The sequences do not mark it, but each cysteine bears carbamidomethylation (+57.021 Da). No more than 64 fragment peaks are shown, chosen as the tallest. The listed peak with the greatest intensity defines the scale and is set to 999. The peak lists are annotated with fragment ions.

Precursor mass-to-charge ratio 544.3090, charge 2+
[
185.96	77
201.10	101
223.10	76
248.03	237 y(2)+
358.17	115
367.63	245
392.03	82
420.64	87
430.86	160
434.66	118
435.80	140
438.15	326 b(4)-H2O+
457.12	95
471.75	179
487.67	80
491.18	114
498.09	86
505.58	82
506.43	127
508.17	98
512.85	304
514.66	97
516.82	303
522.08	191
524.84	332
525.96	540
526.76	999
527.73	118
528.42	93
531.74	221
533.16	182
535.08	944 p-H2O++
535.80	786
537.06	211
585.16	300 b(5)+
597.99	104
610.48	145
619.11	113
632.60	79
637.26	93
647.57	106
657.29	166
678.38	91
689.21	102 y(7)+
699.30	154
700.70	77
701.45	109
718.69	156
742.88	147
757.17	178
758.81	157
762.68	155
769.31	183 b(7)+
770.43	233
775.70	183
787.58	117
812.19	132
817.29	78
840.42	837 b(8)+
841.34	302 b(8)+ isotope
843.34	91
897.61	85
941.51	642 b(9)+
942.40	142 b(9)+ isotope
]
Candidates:
1) RLEGELAATK - confident, 98%
Calculated monoisotopic mass: 1086.6033 Da | Precursor error: +0.1 ppm | Bonds covered: 5 of 9 | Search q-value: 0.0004 | From protein: MAR-binding filament-like protein 1-1 (KP509_13G008800, A0A8T2TB78) | Species: Ceratopteris richardii | Order not fixed by the main ion series: R1-E3, G4-E5, L6-A7

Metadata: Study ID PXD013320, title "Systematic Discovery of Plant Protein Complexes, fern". In terms of species, the sample is from Ceratopteris richardii. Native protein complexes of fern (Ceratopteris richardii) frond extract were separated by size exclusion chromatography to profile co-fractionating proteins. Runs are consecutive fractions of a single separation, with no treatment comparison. Recorded for this sample: run type: fraction series; material: frond extract; extract: native extract, size exclusion chromatography. Digestion protease: trypsin. Instrument = Orbitrap Fusion. Fragments were measured at unit resolution, so match them within 0.5 m/z.